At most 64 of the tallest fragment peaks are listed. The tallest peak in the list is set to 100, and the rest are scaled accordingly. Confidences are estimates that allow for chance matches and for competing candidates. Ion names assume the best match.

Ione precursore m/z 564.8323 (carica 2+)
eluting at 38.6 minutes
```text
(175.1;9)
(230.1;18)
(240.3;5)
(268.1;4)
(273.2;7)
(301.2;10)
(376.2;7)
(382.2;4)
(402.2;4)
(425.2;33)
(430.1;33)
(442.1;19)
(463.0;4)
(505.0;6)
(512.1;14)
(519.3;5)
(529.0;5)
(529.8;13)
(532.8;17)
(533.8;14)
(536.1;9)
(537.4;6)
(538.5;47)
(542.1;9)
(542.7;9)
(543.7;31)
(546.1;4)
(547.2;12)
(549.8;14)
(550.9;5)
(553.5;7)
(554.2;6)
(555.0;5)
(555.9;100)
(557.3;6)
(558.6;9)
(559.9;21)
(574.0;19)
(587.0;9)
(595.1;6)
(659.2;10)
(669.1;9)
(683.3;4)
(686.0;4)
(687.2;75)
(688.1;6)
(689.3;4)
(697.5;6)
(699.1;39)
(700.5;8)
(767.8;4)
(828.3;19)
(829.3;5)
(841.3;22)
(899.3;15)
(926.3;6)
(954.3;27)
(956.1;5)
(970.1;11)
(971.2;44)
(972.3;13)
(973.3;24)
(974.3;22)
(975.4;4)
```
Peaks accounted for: 175.1 -> y1+, 301.2 -> b1+, 402.2 -> a2+, 430.1 -> b2+, 442.1 -> y4+, 546.1 -> a4+, 555.9 -> precursor-H2O++, 574.0 -> b4+, 659.2 -> a5+, 687.2 -> b5+, 688.1 -> b5+ isotope, 699.1 -> y7+, 828.3 -> y8+, 829.3 -> y8+ isotope, 841.3 -> b7+, 954.3 -> b8+
Interpretation: [TMT6plex]-AEGSLPGIR [highly likely]
Modified residues: a TMT 6/10/11-plex tag on the N-terminus
Formula: C46[13C]4H86N13[15N]O15
Error: -0.1 ppm
Explained intensity: 42%
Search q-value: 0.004
Protein match: RING finger protein 112 (Rnf112, Q96DY5)
Location: 229-237
Residues the ladder does not order: G3-S4, P6-G7

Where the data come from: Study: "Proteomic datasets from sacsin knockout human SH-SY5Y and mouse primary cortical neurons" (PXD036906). Source species: Mus musculus. The peptides result from digestion with trypsin. MS/MS fragmentation: CID. Fragment tolerance: 0.5 m/z.